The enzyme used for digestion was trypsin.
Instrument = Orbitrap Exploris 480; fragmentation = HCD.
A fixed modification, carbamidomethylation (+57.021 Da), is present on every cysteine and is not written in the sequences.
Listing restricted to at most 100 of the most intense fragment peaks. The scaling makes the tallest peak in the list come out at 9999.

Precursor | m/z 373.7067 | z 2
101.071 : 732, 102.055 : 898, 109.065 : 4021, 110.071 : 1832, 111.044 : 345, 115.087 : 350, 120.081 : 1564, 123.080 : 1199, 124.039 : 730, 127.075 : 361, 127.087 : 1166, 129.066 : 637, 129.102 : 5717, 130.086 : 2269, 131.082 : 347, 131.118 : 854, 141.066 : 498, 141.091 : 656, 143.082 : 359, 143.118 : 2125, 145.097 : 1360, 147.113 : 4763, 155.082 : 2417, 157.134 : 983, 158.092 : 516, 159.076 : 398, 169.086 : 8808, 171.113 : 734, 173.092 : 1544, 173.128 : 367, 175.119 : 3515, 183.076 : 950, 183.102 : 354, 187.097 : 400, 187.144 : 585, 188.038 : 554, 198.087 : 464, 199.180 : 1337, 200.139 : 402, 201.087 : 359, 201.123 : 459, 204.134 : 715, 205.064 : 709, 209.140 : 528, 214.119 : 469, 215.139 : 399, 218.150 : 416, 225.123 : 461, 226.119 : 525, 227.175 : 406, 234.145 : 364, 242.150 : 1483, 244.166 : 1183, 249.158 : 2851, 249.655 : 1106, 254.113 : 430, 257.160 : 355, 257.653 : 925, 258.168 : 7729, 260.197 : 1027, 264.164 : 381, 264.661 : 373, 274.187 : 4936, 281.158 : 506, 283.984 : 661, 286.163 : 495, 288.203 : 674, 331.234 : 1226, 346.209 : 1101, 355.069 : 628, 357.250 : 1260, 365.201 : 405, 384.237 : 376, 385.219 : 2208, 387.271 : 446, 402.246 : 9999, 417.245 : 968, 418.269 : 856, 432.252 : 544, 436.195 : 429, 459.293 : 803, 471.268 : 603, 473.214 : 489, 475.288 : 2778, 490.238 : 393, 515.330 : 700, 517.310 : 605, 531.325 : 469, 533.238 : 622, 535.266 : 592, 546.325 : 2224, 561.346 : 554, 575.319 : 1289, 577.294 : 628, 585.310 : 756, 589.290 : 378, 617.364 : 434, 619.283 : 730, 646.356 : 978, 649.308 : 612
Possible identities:
* EAAGSALK	99%
Mods: none
Formula: C31H55N9O12
Share of listed intensity explained: 21%
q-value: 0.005
Observed mass: 745.399 Da
Residues whose order the peaks leave open: none
Annotation: 102.055 a1; 129.102 y1-18; 130.086 y1-17; 147.113 y1; 173.092 a2; 183.076 b2-18; 201.087 b2; 201.123 y4-17(2+); 254.113 b3-18; 260.197 y2; 264.661 y6-18(2+); 331.234 y3; 418.269 y4; 475.288 y5; 546.325 y6; 617.364 y7